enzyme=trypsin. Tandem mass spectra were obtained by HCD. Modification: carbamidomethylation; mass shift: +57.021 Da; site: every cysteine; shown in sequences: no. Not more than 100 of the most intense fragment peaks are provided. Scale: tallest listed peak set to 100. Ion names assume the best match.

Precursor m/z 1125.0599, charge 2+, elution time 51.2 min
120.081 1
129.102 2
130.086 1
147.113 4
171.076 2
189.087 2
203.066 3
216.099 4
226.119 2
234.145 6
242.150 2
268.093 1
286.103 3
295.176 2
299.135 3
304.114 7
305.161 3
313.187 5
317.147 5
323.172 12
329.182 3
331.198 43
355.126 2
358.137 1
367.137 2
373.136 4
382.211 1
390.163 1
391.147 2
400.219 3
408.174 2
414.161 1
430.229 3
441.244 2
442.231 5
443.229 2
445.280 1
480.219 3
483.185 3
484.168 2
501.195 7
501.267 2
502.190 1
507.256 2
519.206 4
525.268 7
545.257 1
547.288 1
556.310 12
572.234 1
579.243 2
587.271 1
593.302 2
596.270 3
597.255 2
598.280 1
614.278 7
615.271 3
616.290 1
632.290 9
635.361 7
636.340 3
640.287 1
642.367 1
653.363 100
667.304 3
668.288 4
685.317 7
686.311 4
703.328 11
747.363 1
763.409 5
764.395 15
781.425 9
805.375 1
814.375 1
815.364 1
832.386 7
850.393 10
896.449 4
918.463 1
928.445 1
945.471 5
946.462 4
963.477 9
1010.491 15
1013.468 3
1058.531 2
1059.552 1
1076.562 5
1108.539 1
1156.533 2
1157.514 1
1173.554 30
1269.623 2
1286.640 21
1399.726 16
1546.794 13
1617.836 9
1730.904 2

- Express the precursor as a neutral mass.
  By the relation M = (m/z − 1.00728) × 2, M is 2248.105 Da.

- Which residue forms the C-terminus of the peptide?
  It is lysine (K).

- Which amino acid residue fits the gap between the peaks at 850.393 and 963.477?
  For a gap of 113.084, the match is leucine or isoleucine (L/I), with residue mass 113.084.

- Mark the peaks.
  y6 at 653.36, y3 at 331.20, y10 at 1173.55, y11 at 1286.64, y12 at 1399.73, y7-NH3 at 764.40, y9 at 1010.49, y13 at 1546.79, y5 at 556.31, internal QPP at 323.17, b7 at 703.33, b8 at 850.39, b9 at 963.48, b6 at 632.29, y7 at 781.43, y14 at 1617.84, b8-H2O at 832.39, b6-H2O at 614.28, b3 at 304.11, b7-H2O at 685.32, b5-H2O at 501.20, y2 at 234.15, y4-NH3 at 442.23, y3-H2O at 313.19, b9-H2O at 945.47, b10 at 1076.56, internal TSQ at 317.15, y7-H2O at 763.41, internal SQ at 216.10, b4-H2O at 373.14, y1 at 147.11, y8 at 896.45, b5 at 519.21, b9-NH3 at 946.46, b3-H2O at 286.10, internal TSQL at 430.23, y6-NH3 at 636.34, b2 at 203.07, internal SQL at 329.18, internal TSQ-H2O at 299.14, internal SQLA at 400.22, internal TS at 189.09, y1-H2O at 129.10, b4 at 391.15, y15 at 1730.90, y4-H2O at 441.24, y11-NH3 at 1269.62, internal QP at 226.12, y10-NH3 at 1156.53, internal PPQPS at 507.26, internal TS-H2O at 171.08, internal QL at 242.15, internal LAFL at 445.28, y1-NH3 at 130.09, internal NDQ at 358.14, imm F at 120.08

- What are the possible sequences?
  #1 SN[Deamidated]TSQLAFLLYNDQPPQPSK (prob. 99%)

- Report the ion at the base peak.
  That's y6 at m/z 653.363, in other words the last 6 residues (PPQPSK), charge 1+.

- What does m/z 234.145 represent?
  The peak at m/z 234.145 belongs to y2, i.e. the last 2 residues (SK), charge 1+.

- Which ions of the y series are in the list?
  y1, y2, y3, y5, y6, y7, y8, y9, y10, y11, y12, y13, y14 and y15.